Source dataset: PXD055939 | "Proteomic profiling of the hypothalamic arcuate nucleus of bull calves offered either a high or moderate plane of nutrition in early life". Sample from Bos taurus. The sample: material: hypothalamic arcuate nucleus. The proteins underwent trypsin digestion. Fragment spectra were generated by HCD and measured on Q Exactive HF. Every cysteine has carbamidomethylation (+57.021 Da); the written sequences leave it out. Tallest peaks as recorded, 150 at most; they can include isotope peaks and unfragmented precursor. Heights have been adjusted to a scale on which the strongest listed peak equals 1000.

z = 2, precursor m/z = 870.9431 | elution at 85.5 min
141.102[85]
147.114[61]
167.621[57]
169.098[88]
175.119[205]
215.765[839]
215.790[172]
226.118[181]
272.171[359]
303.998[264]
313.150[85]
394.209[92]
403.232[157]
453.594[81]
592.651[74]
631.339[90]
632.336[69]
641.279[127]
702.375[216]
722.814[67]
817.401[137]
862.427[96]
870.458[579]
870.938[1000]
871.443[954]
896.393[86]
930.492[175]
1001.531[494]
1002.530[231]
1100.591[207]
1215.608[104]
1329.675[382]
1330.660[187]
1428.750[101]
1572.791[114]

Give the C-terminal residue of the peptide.
R (arginine).

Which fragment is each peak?
175.119 (y1 +R), 403.232 (y3 +LD), 631.339 (y5 +LD), 702.375 (y6 +A), 817.401 (y7 +D), 930.492 (y8 +L), 1001.531 (y9 +A), 1100.591 (y10 +V), 1215.608 (y11 +D), 1329.675 (y12 +N), 1428.750 (y13 +V), 1572.791 (y15 +GS), 169.098 (b2 +PA), 226.118 (b3 +G), 313.150 (b4 +S), 641.279 (b7 +VND), 394.209 (b5-H2O), 141.102 (a2), 862.427 (precursor-NH3^2+), 870.938 (precursor^2+), 871.443 (precursor^2+ iso1), 1002.530 (y9 iso1)

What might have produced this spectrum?
PAGSVNDVALDALDLDR 0.99

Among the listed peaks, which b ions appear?
b2, b3, b4 and b7.

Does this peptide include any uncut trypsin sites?
None.

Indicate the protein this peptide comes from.
Ena/VASP-like protein (EVL, E1BHY1), residues 373 to 389.